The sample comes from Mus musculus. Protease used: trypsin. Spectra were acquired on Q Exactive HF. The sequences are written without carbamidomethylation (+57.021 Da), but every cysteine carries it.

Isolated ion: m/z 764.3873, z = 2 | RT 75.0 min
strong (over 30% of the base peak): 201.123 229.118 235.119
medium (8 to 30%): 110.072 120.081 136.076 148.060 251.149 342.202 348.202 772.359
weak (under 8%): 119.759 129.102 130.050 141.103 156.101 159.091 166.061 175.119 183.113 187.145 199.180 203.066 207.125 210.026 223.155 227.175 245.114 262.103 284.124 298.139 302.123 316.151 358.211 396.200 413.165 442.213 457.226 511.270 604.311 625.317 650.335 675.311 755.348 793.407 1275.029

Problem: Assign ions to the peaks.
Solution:
y1	148.060
y2	262.103
y5	675.311
y6	772.359
y11^2+	650.335
b2	229.118
b3	342.202
b4	457.226
y1-18	130.050
b6-18	625.317
a2	201.123
int(LL-28)	199.180
int(DS)	203.066
int(PH-28)	207.125
int(HL-28)	223.155
int(LL)	227.175
int(PH)	235.119
int(HL)	251.149
int(LDS-18)	298.139
int(LDS)	316.151
int(LPH)	348.202
int(PHLY)	511.270
imm(H)	110.072
imm(Y)	136.076

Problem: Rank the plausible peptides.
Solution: {"DLLDSVLPHLYNE": 0.99}

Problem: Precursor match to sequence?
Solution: Referenced to the computed m/z of 764.3881, the error is -1.1 ppm.

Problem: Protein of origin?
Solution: Cullin-associated NEDD8-dissociated protein 1 (Cand1, Q6ZQ38), residues 1043 to 1055.

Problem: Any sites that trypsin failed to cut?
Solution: Count: 0.